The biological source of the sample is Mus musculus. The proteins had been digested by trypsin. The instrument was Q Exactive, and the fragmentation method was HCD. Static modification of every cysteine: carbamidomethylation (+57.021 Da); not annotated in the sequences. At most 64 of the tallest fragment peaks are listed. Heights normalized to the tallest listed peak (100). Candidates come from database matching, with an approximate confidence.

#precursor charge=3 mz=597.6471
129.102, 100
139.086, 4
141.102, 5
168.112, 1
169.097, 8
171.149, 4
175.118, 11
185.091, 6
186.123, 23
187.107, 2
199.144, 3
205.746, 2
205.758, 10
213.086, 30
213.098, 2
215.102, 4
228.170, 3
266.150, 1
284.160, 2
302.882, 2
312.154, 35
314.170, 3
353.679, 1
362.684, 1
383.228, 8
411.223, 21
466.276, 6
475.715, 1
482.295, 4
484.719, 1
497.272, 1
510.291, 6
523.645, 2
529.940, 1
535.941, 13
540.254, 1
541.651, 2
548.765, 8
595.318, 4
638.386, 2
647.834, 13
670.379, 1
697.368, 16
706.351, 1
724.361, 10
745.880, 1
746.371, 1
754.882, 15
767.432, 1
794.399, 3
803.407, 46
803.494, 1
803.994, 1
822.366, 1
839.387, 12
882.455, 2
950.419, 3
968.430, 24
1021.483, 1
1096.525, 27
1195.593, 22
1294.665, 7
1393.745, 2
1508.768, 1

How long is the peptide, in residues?
Number of residues: 15.

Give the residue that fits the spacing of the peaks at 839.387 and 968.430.
Spacing 129.043 -> glutamate (E), residue mass 129.043.

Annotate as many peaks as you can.
803.407 -> y13^2+; 312.154 -> internal-PDV; 213.086 -> internal-PD; 1096.525 -> y8; 968.430 -> y7; 186.123 -> b2; 1195.593 -> y9; 411.223 -> internal-PDVV; 697.368 -> y11^2+; 754.882 -> y12^2+; 535.941 -> y13^3+; 647.834 -> y10^2+; 839.387 -> y6; 175.118 -> y1; 724.361 -> y5; 548.765 -> y8^2+; 169.097 -> b2-17; 1294.665 -> y10; 466.276 -> y3; 510.291 -> internal-PDVVV; 185.091 -> internal-PD-28; 595.318 -> y4; 215.102 -> internal-DV; 171.149 -> internal-VV-28; 314.170 -> internal-DVV; 950.419 -> y7-18; 794.399 -> y13-18^2+; 199.144 -> internal-VV; 228.170 -> internal-VK; 638.386 -> internal-PDVVVK; 187.107 -> internal-DV-28; 475.715 -> y7-18^2+; 353.679 -> y5-18^2+; 706.351 -> y5-18; 540.254 -> y8-17^2+; 484.719 -> y7^2+; 266.150 -> b3-17; 745.880 -> y12-18^2+; 822.366 -> y6-17; 168.112 -> b2-18; 1508.768 -> y12; 746.371 -> y12-17^2+; 362.684 -> y5^2+; 497.272 -> b5

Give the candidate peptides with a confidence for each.
GKPDVVVKEDEEYKR
Confidence: 0.99